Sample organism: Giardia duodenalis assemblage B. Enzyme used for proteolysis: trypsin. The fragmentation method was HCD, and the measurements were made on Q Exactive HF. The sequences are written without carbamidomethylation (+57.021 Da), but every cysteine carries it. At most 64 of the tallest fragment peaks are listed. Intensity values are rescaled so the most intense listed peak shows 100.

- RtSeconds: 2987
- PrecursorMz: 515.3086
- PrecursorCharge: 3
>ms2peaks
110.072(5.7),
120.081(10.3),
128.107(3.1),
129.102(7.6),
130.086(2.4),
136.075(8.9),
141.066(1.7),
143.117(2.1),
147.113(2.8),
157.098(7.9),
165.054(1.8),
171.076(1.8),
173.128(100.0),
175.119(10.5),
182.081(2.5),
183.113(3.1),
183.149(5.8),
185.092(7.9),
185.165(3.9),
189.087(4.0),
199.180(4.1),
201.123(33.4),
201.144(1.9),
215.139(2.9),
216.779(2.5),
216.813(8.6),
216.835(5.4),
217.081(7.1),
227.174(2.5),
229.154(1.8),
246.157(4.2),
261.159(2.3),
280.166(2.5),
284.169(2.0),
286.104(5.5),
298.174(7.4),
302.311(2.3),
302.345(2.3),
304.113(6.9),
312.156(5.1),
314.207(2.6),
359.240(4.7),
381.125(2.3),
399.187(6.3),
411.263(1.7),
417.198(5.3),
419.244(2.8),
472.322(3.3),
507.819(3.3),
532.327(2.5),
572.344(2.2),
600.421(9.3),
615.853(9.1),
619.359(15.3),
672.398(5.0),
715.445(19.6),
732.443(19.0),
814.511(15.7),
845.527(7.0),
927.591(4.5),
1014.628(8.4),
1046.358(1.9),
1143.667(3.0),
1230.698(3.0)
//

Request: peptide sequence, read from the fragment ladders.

Precursor at m/z 515.3086 and 3+, hence neutral mass 1542.904 Da.

Take water plus a proton (19.018) as the start and read the y series from the C-terminus:
y1 175.119: +156.101 = R
y2 246.157: +71.038 = A
y3 359.240: +113.083 = L/I
y4 472.322: +113.082 = L/I
y5 600.421: +128.099 = K
y6 715.445: +115.024 = D
y7 814.511: +99.066 = V
y8 927.591: +113.080 = L/I
y9 1014.628: +87.037 = S
y10 1143.667: +129.039 = E
y11 1230.698: +87.031 = S
Remaining mass between the last y ion and MH+: 313.21 = a gap, not read here

The b series is read from the N-terminus and starts from a proton (1.007):
b2 201.123: +200.116 = a gap that fits L/I + S, or T + V (order open)
b3 314.207: +113.084 = L/I

Together the steps give [200.116]LSESLVDKLLAR, with each open stretch written as its mass. L = Leu or Ile.

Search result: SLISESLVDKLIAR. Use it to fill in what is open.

Gap 200.116 -> SL (200.116)
The whole peptide comes to 1542.898 Da, against 1542.904 measured.

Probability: 99%
Interpreted peaks: 175.12 y1, 246.16 y2, 359.24 y3, 472.32 y4, 600.42 y5, 715.45 y6, 814.51 y7, 927.59 y8, 1014.63 y9, 507.82 y9++, 1143.67 y10, 572.34 y10++, 1230.70 y11, 615.85 y11++, 672.40 y12++, 201.12 b2, 314.21 b3, 183.11 b2-H2O, 173.13 a2, 189.09 SE-CO internal, 199.18 LI-CO internal, 217.08 SE internal, 227.17 LI internal, 286.10 SES-H2O internal, 304.11 SES internal, 417.20 ISES internal